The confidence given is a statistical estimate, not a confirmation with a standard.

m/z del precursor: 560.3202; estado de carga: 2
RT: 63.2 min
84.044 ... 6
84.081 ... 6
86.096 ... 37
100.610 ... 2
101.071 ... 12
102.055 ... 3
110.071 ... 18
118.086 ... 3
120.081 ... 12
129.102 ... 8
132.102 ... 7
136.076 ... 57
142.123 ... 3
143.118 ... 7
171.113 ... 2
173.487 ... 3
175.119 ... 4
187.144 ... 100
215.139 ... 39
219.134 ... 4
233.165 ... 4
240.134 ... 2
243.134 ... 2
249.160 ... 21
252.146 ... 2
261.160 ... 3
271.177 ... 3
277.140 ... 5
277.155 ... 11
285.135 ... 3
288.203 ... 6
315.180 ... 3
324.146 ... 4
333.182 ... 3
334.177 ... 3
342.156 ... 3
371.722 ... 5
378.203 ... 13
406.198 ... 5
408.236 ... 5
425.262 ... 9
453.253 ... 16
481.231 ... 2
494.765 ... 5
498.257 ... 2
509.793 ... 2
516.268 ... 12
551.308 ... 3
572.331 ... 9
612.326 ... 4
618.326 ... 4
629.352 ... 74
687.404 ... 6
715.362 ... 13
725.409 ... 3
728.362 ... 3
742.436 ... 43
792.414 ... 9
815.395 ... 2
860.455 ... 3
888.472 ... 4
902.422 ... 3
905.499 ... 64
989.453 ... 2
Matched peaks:
- y1, 132.102
- y2, 288.203
- y3, 425.262
- y4, 572.331
- y5, 629.352
- y5 2+, 315.180
- y6, 742.436
- y6 2+, 371.722
- y7, 905.499
- y7 2+, 453.253
- y8 2+, 509.793
- b2, 215.139
- b3, 378.203
- y2-NH3, 271.177
- y3-NH3, 408.236
- y5-NH3, 612.326
- y6-NH3, 725.409
- y7-NH3, 888.472
- a2, 187.144
- LG-CO internal, 143.118
- LG internal, 171.113
- LY-CO internal, 249.160
- LY internal, 277.155
- FH internal, 285.135
- YLG internal, 334.177
- GFH internal, 342.156
- GFHR internal, 498.257
- imm. L/I, 86.096
- imm. H, 110.071
- imm. F, 120.081
- imm. Y, 136.076
Best candidate: TLYLGFHRL - 99%
Calculated monoisotopic mass: 1118.6237 Da
Cleavages seen: 8 of 8
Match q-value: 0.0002
Protein: Ubiquitin conjugation factor E4 A (UBE4A, Q14139)
Protein's organism: Homo sapiens
Measured neutral mass: 1118.626 Da
Order not shown by the fragments: none

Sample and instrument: Sample source (organism): Homo sapiens. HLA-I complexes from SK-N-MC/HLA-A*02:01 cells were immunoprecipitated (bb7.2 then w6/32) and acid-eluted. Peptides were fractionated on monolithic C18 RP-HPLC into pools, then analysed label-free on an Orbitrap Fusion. Experimental condition: run type: fraction series; strain: SK-N-MC expressing HLA-A*02:01; material: cells; health: Ewing sarcoma; treatment: interferon gamma; dose: 100 IU/mL; time: 24 h; extract: HLA class I peptides (bb7.2 immunoprecipitation); fraction: 6. Enzyme field: none; sample not digested. Fragmentation by HCD; spectra measured on Orbitrap Fusion.